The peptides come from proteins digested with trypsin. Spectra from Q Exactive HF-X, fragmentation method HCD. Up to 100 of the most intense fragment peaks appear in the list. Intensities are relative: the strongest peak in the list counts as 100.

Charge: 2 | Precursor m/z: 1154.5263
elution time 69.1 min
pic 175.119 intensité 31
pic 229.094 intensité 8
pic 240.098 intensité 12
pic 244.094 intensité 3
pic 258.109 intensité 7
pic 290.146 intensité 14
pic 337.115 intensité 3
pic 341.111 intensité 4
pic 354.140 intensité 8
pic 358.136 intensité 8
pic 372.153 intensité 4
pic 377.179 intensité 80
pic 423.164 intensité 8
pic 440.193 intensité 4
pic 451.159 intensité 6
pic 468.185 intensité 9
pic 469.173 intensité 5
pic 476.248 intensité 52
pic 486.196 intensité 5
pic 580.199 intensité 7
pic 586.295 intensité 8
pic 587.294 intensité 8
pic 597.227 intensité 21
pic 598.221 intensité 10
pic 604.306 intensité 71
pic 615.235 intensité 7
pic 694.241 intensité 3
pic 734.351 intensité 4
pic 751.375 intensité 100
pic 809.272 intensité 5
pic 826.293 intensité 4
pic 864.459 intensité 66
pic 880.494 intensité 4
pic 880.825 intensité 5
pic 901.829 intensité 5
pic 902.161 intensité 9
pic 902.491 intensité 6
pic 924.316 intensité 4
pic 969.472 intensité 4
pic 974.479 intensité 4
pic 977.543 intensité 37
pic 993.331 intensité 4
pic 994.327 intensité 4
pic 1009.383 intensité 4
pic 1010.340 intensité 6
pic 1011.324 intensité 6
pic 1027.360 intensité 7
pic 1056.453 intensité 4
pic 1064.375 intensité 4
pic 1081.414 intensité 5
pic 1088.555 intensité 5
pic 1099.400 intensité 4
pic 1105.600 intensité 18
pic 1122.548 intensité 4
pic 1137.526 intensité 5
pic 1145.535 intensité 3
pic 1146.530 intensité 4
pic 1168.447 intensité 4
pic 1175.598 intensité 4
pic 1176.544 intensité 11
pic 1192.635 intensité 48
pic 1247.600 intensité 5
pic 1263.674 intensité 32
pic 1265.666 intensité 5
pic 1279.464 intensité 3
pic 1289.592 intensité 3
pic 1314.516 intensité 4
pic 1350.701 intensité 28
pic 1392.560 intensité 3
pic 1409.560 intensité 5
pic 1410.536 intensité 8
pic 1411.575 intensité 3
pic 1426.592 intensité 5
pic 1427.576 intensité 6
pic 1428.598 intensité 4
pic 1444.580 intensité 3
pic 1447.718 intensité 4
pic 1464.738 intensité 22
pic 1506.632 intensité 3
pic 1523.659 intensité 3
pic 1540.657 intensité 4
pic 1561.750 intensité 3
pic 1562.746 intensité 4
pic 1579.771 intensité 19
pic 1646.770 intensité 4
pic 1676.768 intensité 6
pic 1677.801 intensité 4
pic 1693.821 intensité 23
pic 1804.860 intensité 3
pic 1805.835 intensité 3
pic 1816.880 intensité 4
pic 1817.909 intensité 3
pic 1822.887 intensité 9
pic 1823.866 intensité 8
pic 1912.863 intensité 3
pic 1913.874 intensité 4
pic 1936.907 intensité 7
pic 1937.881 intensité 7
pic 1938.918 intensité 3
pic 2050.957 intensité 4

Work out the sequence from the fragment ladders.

The neutral mass calculated from the precursor m/z 1154.5263 and charge 2+ is 2307.038 Da.

Series: y; read from: C-terminus; start: water plus a proton (19.018):
y1 175.119: +156.101 = R
y2 290.146: +115.027 = D
y3 377.179: +87.033 = S
y4 476.248: +99.069 = V
y5 604.306: +128.058 = Q
y6 751.375: +147.069 = F
y7 864.459: +113.084 = L/I
y8 977.543: +113.084 = L/I
y9 1105.600: +128.057 = Q
y10 1192.635: +87.035 = S
y11 1263.674: +71.039 = A
y12 1350.701: +87.027 = S
y13 1464.738: +114.037 = N
y14 1579.771: +115.033 = D
y15 1693.821: +114.050 = N
y17 1936.907: +243.086 = possibly D + Q, or E + N, or G + W (order not shown)
y18 2050.957: +114.050 = N
Going from the last y ion to the whole peptide (MH+): 257.09 = possibly C(+57.02) + P, or E + Q (order not shown)

Series: b; read from: N-terminus; start: a proton (1.007):
b2 258.109: +257.102 = possibly A + W, or C(+57.02) + P, or E + Q (order not shown)
b3 372.153: +114.044 = N
b4 486.196: +114.043 = N
b5 615.235: +129.039 = E
b? 1444.580: +829.345 = a gap of unknown composition

These singly charged ions give only part of the sequence: [gap 257.102]NNENDNSASQLLFQVSDR. L = Leu or Ile.

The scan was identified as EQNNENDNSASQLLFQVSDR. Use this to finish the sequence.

257.102 Da is EQ, whose residues add up to 257.101.
The whole peptide comes to 2307.036 Da, against 2307.038 measured.

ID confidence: confident, 99%
Fragment ions: 175.119: y1, 229.094: int(NN), 240.098: b2-18, 244.094: int(NE), 258.109: b2, 290.146: y2, 354.140: b3-18, 358.136: int(NNE), 372.153: b3, 377.179: y3, 468.185: b4-18, 469.173: b4-17, 476.248: y4, 486.196: b4, 586.295: y5-18, 597.227: b5-18, 604.306: y5, 615.235: b5, 734.351: y6-17, 751.375: y6, 826.293: b7-18, 864.459: y7, 977.543: y8, 1099.400: b10-17, 1105.600: y9, 1145.535: precursor-18^2, 1175.598: y10-17, 1192.635: y10, 1263.674: y11, 1350.701: y12, 1426.592: b13-18, 1427.576: b13-17, 1444.580: b13, 1447.718: y13-17, 1464.738: y13, 1540.657: b14-17, 1561.750: y14-18, 1562.746: y14-17, 1579.771: y14, 1693.821: y15, 1804.860: y16-18, 1805.835: y16-17, 1913.874: b17-18, 1936.907: y17, 2050.957: y18